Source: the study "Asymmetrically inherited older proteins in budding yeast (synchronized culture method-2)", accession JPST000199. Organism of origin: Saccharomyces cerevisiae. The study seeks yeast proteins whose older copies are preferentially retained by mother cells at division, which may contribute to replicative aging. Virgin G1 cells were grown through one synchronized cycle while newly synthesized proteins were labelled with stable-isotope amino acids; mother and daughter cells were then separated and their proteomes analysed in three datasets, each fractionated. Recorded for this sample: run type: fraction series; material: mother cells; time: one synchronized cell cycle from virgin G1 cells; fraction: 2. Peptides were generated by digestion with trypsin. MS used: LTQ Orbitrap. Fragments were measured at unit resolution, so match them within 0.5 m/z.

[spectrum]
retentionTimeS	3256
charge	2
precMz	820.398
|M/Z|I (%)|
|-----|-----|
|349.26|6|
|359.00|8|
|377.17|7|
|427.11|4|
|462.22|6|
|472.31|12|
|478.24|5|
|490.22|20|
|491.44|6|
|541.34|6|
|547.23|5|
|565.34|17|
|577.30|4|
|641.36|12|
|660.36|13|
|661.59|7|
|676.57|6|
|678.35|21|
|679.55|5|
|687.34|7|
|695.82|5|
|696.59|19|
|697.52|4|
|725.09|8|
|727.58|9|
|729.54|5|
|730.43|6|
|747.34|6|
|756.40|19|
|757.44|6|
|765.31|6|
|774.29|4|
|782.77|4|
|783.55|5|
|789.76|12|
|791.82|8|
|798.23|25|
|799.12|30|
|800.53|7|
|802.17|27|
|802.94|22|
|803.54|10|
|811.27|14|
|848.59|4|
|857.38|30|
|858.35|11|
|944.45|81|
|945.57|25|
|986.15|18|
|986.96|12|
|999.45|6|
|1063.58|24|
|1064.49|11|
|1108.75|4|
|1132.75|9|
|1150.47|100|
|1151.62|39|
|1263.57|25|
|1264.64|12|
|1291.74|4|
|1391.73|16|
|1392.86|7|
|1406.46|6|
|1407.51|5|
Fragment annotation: 349.26 a4, 359.00 b4-18, 377.17 b4, 462.22 a5, 472.31 b5-18, 490.22 b5, 577.30 b6, 687.34 y13-18(2+), 696.59 y13(2+), 811.27 precursor-18(2+), 1063.58 y9, 1064.49 y9 13C, 1150.47 y10, 1151.62 y10 13C, 1263.57 y11, 1264.64 y11 13C, 1391.73 y13, 1392.86 y13 13C
Best candidate: TFGAISLSTDYEDSK[Label:13C(6)]
Posterior probability: 0.50
Next best: none of these (0.50)